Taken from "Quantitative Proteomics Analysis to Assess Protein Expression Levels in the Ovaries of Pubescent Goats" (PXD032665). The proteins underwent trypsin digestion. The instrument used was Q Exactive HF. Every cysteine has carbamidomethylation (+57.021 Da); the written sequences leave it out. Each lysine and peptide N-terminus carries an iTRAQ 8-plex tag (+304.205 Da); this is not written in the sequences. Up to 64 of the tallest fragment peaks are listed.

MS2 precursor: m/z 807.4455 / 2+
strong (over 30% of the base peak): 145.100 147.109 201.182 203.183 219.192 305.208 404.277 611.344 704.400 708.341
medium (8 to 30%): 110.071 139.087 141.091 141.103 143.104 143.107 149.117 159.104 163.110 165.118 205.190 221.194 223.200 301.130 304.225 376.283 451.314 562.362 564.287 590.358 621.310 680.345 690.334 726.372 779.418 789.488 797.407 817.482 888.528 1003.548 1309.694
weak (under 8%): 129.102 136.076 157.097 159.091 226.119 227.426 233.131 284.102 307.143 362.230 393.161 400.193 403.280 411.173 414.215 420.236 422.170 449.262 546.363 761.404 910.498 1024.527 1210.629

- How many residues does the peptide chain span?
  It contains 8 residues.

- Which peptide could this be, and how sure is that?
    VWNLAN[Deamidated]CK (0.99)

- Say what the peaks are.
  159.091 (Imm-W), 305.208 (tag ion), 376.283 (a1), 404.277 (b1), 414.215 (internal WNL), 451.314 (y1), 562.362 (a2), 590.358 (b2), 611.344 (y2), 704.400 (b3), 726.372 (y3), 789.488 (a4), 797.407 (y4), 817.482 (b4), 888.528 (b5), 910.498 (y5), 1003.548 (b6), 1024.527 (y6)

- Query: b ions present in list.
  b1, b2, b3, b4, b5 and b6.